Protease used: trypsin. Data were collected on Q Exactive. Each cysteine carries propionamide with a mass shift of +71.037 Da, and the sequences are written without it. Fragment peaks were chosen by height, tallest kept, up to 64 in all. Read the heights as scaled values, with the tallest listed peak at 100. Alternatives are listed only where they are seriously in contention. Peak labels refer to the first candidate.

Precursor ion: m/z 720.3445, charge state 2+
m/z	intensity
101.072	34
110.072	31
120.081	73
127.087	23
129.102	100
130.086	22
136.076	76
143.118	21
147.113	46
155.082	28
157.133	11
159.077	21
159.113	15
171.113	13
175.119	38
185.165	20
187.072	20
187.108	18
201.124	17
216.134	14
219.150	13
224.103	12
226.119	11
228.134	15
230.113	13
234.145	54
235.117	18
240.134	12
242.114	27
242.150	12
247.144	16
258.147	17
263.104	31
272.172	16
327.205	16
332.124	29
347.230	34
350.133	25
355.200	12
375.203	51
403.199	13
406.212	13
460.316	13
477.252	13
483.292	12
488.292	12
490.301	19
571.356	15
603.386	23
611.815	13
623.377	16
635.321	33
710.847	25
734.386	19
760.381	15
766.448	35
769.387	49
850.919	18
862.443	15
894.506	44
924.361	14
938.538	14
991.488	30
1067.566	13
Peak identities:
101.072  immonium Q
120.081  immonium F
129.102  y1-H2O
130.086  y1-NH3
147.113  y1
230.113  int. SAA
258.147  y2-NH3
263.104  b2
332.124  b3-H2O
350.133  b3
406.212  y3
477.252  y4
635.321  y6
734.386  y7
862.443  y8
991.488  y9
Candidates, best first:
1. FDSVEQVSAAMQK, 0.99
Error: -1.2 ppm; Cleavages seen: 9 of 12; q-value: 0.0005; Measured neutral mass: 1438.674 Da; Order not fixed by the main ion series: F1-D2, S8-A9, M11-Q12